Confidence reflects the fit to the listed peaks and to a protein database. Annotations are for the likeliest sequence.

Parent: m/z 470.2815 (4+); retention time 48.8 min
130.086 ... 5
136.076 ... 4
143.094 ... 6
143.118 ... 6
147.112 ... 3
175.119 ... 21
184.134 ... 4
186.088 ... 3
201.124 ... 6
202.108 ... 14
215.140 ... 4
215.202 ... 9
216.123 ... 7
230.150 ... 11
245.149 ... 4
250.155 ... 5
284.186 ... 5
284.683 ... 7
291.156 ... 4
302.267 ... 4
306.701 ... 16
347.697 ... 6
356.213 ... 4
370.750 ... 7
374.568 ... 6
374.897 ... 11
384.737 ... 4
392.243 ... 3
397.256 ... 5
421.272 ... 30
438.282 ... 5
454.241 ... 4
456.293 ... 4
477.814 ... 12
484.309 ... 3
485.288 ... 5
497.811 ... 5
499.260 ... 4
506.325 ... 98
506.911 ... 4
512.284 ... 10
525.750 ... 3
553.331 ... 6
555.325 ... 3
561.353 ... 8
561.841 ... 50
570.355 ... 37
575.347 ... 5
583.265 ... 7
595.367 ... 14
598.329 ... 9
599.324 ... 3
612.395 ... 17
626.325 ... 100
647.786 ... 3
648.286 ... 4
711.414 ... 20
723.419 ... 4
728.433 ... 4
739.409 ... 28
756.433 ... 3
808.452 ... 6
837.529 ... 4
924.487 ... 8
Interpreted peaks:
m/z 626.33: b5
m/z 506.33: y9 2+
m/z 561.84: y10-NH3 2+
m/z 570.36: y10 2+
m/z 421.27: y7 2+
m/z 739.41: b6
m/z 175.12: y1
m/z 711.41: a6
m/z 612.40: y5
m/z 306.70: y5 2+
m/z 595.37: y5-NH3
m/z 477.81: y8 2+
m/z 230.15: int TK
m/z 512.28: b4
m/z 598.33: a5
m/z 561.35: y10-H2O 2+
m/z 924.49: b8
m/z 370.75: y6 2+
m/z 397.26: b3
m/z 497.81: y9-NH3 2+
m/z 438.28: int PAIR
m/z 215.14: int IT
m/z 499.26: int LRDN
m/z 186.09: int QG
Possible identities:
1) [+27.9949]-VLRDNIQGITKPAIRR (prob. 85%)
Mods: formylation on the N-terminus | Calculated mass: 1877.0959 Da | Mass error: +0.5 ppm | Bonds covered: 10 of 15 | Precursor neutral mass: 1877.097 Da | Residues the ladder does not order: V1-R3, P12-R15

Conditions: The material is from Ectocarpus siliculosus. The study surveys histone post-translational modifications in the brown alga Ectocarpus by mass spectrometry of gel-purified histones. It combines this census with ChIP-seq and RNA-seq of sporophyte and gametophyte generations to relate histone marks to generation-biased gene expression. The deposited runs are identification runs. The sample: strain: Ec32; material: histones from isolated nuclei; extract: acid-extracted histones, SDS-PAGE gel band, protease digest. The enzyme used for digestion was trypsin. Fragmentation was carried out by HCD, with Q Exactive HF-X as the instrument.